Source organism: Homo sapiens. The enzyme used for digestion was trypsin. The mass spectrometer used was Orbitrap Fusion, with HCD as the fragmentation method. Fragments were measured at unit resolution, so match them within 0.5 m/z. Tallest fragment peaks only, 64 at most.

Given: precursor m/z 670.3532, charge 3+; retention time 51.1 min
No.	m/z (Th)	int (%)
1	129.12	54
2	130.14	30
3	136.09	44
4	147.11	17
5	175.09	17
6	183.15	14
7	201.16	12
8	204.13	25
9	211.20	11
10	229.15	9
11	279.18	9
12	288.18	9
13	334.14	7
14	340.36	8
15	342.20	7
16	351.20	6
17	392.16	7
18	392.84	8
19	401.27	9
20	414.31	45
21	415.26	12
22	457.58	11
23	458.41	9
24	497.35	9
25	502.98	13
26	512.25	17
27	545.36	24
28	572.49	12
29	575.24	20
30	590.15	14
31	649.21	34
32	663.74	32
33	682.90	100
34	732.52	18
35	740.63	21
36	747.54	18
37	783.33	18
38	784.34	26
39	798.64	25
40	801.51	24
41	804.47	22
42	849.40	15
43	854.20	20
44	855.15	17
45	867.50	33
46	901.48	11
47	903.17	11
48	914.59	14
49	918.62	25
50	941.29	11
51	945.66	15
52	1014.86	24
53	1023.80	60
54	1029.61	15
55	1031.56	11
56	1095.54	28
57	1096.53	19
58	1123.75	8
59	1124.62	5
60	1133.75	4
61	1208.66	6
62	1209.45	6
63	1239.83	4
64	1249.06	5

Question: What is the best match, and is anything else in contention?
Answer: KAM[Oxidation]VEYEIDLQKMPLGK 0.99

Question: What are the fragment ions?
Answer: 129.12 (y1-H2O), 136.09 (Imm-Y), 147.11 (y1), 183.15 (b2-NH3), 204.13 (y2), 288.18 (b5++), 401.27 (y7++), 414.31 (y4), 415.26 (y4 isotope), 545.36 (y5), 575.24 (b5), 798.64 (b13++), 801.51 (y7), 849.40 (b7-H2O), 867.50 (b7), 914.59 (y8), 941.29 (y16++), 1029.61 (y9), 1095.54 (b9), 1096.53 (b9 isotope), 1208.66 (b10)

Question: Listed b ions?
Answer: b5, b7, b9, b10 and b13.

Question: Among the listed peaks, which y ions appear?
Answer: y1, y2, y4, y5, y7, y8, y9 and y16.